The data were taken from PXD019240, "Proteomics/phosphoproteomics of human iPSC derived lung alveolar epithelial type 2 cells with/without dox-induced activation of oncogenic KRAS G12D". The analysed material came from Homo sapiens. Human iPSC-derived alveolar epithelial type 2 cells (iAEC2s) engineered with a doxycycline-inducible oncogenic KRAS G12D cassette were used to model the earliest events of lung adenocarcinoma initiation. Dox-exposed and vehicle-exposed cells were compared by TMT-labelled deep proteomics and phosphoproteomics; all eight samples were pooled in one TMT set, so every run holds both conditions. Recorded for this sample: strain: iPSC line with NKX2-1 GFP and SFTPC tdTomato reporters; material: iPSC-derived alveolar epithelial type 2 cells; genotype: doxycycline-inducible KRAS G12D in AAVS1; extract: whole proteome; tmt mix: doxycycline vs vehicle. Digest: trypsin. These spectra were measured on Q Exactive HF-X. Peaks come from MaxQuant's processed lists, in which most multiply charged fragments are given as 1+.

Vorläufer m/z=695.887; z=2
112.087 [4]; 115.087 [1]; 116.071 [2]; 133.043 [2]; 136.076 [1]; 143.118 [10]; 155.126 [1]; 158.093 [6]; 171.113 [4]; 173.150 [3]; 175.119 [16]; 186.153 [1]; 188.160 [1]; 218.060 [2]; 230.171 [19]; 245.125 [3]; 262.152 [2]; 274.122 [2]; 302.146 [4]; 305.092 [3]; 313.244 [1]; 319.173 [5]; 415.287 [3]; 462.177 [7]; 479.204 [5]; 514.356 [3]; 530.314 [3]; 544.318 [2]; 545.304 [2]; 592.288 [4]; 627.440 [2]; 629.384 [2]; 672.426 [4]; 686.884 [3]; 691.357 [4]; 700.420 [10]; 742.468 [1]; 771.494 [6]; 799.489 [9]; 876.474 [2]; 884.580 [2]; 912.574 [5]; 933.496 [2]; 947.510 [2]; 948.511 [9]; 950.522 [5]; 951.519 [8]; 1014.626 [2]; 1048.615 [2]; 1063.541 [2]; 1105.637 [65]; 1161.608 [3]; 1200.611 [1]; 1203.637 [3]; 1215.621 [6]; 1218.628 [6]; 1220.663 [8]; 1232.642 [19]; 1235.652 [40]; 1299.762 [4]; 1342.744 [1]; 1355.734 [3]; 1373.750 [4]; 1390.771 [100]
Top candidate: GLDGK(tmt)VIC(cam)GSR (prob. 0.99)
Monoisotopic mass: 1389.7601 Da | Intensity explained: 69% | Cleavages seen: 9 of 10 | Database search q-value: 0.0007 | Residues the ladder does not order: G1-L2
What each peak is: 112.087 Imm-R-NH3, 133.043 Imm-C(cam), 143.118 a2, 158.093 y1-NH3, 171.113 b2, 175.119 y1, 230.171 tag ion, 245.125 y2-NH3, 262.152 y2, 302.146 y3-NH3, 305.092 int C(cam)GS, 319.173 y3, 462.177 y4-NH3, 479.204 y4, 514.356 int GK(tmt)V, 530.314 int DGK(tmt), 544.318 y8-H2O^2+, 592.288 y5, 627.440 int GK(tmt)VI, 629.384 int DGK(tmt)V, 672.426 a5, 686.884 precursor-H2O^2+, 691.357 y6, 700.420 b5, 771.494 a6, 799.489 b6, 884.580 a7, 912.574 b7, 1048.615 y7, 1105.637 y8, 1203.637 y9-NH3, 1220.663 y9, 1390.771 precursor